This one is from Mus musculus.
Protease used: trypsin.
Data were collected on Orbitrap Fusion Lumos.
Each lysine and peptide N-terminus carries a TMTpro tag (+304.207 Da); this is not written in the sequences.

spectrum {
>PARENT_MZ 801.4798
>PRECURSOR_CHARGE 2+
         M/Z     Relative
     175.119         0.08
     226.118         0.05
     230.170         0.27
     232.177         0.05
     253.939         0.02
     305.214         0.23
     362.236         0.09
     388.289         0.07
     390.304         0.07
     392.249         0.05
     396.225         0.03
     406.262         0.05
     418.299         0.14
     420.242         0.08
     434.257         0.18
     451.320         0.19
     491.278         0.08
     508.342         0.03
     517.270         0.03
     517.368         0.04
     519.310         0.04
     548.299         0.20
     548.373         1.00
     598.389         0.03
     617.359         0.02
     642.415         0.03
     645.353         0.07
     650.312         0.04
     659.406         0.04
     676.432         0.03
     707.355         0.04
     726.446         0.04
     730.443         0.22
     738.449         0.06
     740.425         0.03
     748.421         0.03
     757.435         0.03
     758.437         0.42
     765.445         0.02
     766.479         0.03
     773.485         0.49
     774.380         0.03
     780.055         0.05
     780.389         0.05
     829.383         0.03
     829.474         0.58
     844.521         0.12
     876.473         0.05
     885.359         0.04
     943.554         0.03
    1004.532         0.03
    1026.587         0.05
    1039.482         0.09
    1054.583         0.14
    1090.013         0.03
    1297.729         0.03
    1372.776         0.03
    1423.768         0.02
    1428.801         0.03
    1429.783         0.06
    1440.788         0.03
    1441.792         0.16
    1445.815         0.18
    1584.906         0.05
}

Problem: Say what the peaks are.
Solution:
226.118  int. PQ
305.214  tag ion
406.262  a1
434.257  b1
451.320  y1
491.278  b2
548.299  b3
548.373  y2
617.359  a4
645.353  b4
659.406  y3-NH3
676.432  y3
730.443  a5
740.425  b5-H2O
758.437  b5
773.485  y4
829.474  b6
844.521  y5
1026.587  a8
1054.583  b8

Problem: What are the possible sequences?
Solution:
1. EGGPLAPQPK, probability 0.99

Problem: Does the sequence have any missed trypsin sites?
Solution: No missed cleavages.

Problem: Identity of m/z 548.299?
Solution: Ion b3 is the peak at m/z 548.299: the first 3 residues (EGG), charge 1+.

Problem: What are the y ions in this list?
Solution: y1, y2, y3, y4 and y5.

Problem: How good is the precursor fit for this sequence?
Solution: From the calculated m/z, 801.4790, an error of +1.0 ppm follows.